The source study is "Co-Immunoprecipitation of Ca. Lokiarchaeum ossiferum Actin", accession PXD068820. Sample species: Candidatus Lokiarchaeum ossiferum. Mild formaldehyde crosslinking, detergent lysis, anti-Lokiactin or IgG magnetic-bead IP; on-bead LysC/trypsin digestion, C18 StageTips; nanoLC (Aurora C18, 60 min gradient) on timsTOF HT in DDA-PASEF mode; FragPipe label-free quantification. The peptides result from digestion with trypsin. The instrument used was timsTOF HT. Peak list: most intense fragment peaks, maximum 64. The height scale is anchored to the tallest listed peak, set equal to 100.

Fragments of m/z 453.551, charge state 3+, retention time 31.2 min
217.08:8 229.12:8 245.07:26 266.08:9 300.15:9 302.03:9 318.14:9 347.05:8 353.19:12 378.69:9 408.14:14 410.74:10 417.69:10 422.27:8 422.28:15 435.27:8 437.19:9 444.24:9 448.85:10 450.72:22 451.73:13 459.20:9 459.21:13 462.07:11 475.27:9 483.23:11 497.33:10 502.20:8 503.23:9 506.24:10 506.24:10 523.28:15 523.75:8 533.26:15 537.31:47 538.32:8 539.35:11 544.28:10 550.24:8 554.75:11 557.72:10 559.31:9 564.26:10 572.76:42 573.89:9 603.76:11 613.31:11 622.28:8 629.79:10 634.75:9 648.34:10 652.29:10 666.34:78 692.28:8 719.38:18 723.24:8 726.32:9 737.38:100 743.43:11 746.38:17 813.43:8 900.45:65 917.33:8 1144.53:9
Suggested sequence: TIDEYAEDFKK, very strong, 99%
Molecular formula: C61H91N13O22
Theoretical neutral mass: 1357.6402 Da
Explained intensity: 48%
Cleavages seen: 6 of 10
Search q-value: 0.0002
From protein: FAD-binding PCMH-type domain-containing protein (NEF87_004856, A0ABY6I174)
Residues: 321-331
Precursor neutral mass: 1357.631 Da
Order taken from the database: T1-I2, D3-E4, F9-K11
What each peak is: [(229.12, "ID internal"), (422.28, "y3"), (450.72, "y7(2+)"), (459.21, "b4"), (506.24, "y8-18(2+)"), (537.31, "y4"), (564.26, "y9-17(2+)"), (572.76, "y9(2+)"), (622.28, "b5"), (648.34, "y5-18"), (666.34, "y5"), (719.38, "y6-18"), (737.38, "y6"), (900.45, "y7"), (1144.53, "y9")]